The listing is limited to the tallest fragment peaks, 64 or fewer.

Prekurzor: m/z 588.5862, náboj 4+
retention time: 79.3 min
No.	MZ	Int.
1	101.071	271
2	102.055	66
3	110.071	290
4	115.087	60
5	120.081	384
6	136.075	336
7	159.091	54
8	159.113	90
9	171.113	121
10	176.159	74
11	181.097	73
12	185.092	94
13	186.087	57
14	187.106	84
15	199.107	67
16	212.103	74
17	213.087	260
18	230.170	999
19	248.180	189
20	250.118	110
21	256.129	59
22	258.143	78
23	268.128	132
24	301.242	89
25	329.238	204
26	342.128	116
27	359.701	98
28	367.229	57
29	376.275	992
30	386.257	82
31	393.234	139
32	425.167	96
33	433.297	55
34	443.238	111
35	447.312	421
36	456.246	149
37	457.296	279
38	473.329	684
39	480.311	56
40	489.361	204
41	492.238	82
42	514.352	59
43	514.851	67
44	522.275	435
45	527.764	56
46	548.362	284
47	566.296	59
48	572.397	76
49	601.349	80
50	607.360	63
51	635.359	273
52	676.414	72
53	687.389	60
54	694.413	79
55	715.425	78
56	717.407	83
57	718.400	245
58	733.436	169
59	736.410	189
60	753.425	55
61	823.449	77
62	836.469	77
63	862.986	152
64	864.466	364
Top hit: [TMT6plex]-YELTQPTSVSVALGQTAK[TMT6plex]
Probability: 99%
PTMs: a TMT 6/10/11-plex tag on the N-terminus and a TMT 6/10/11-plex tag on K18 | Calculated mass: 2350.3150 Da | Error: +0.3 ppm | Share of listed intensity explained: 51% | Bonds covered: 10 of 17 | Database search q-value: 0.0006 | Observed mass: 2350.316 Da
Peak identities: 101.071 = imm. Q; 102.055 = imm. E; 136.075 = imm. Y; 230.170 = cleaved tag; 258.143 = internal SVA; 376.275 = y1; 393.234 = b1; 447.312 = y2; 522.275 = b2; 548.362 = y3; 607.360 = a3; 635.359 = b3; 676.414 = y4; 687.389 = y12-NH3 2+; 715.425 = y5-H2O; 718.400 = b4-H2O; 733.436 = y5; 736.410 = b4; 836.469 = a5; 864.466 = b5

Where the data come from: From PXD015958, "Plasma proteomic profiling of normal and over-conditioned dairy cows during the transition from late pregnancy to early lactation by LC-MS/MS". Source species: Bos taurus. Recorded for this sample: strain: Holstein; material: blood plasma. Proteolytic enzyme: trypsin. Mass spectrometer: Q Exactive Plus.